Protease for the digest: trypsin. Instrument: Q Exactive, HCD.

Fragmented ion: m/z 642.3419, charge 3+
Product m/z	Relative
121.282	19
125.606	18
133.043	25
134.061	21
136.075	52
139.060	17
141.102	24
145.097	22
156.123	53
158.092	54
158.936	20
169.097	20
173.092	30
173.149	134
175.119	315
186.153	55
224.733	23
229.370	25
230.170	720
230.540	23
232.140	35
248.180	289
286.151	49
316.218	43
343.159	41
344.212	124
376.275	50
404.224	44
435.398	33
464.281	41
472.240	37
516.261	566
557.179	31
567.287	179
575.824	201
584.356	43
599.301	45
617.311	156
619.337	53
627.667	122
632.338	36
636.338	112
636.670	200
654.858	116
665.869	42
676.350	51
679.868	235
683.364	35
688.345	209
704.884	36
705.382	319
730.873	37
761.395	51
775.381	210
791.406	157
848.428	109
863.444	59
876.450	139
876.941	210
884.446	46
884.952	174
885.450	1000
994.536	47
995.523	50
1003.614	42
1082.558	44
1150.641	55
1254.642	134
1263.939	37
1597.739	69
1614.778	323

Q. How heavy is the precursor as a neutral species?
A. A neutral mass of 1924.004 Da follows from (m/z − 1.00728) × 3.

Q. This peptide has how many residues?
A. A total of 14 residues.

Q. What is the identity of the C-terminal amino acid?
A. R = arginine.

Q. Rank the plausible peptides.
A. [+229.1629]-NGDTASPK[+229.1629]EYTAGR
Match probability: 99%

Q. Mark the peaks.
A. y1+ (175.119), y2+ (232.140), y4+ (404.224), y5+ (567.287), y8+ (1150.641), y8++ (575.824), y9++ (619.337), y10++ (654.858), y11++ (705.382), y13++ (791.406), b1+ (344.212), b3+ (516.261), b4+ (617.311), b5+ (688.345), b6+ (775.381), b9++ (679.868), b10++ (761.395), y1-NH3+ (158.092), y3-NH3+ (286.151), b4-H2O+ (599.301), a1+ (316.218), prec-H2O+++ (636.338), prec-NH3+++ (636.670), int. TA-CO (145.097), int. TA (173.092), int. PK[+229.1629]E (584.356), imm Y (136.075), cleaved tag (230.170)

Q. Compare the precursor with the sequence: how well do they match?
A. Using the theoretical m/z of 642.3425, one obtains an error of -0.9 ppm.

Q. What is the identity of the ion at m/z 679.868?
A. At m/z 679.868: b9++, corresponding to the first 9 residues (NGDTASPKE), charge 2+.

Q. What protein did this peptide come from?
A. Protein disulfide-isomerase (P4HB, P07237), residues 107 to 120.

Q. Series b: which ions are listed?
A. b1, b3, b4, b5, b6, b9 and b10.